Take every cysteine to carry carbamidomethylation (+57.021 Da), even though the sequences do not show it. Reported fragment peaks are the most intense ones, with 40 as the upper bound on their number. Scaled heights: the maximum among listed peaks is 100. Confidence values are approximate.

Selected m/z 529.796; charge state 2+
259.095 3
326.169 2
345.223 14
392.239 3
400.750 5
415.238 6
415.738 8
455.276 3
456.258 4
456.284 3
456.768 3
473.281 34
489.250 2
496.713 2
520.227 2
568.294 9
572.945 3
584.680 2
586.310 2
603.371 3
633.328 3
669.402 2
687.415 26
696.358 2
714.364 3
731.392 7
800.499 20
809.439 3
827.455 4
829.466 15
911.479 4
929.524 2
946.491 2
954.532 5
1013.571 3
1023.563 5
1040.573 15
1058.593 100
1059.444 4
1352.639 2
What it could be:
1. EEIK(hib)QLGR, 90%
Mods: hydroxyisobutyrylation on K4
Elemental formula: C45H79N13O16
Calculated monoisotopic mass: 1057.5768 Da
Bond coverage: 6 of 7
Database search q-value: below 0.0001
From protein: Syntaxin-4 (Stx4, P70452)
Protein positions: 88-95
Organism: Mus musculus
Observed mass: 1057.577 Da
What each peak is:
  345.223 y3
  473.281 y4
  687.415 y5
  800.499 y6
  400.750 y6++
  929.524 y7
  259.095 b2
  586.310 b4
  714.364 b5
  827.455 b6
  456.258 y4-NH3
  392.239 y6-NH3++
  456.768 y7-NH3++
  568.294 b4-H2O
  696.358 b5-H2O
  809.439 b6-H2O
  456.284 internal IK(hib)Q

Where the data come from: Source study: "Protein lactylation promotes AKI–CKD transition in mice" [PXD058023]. organism=Mus musculus. Conditions of this sample: material: kidney. The peptides come from proteins digested with trypsin. Acquisition was done on timsTOF Pro. Charge deconvolution was applied to those fragments whose charge was readable.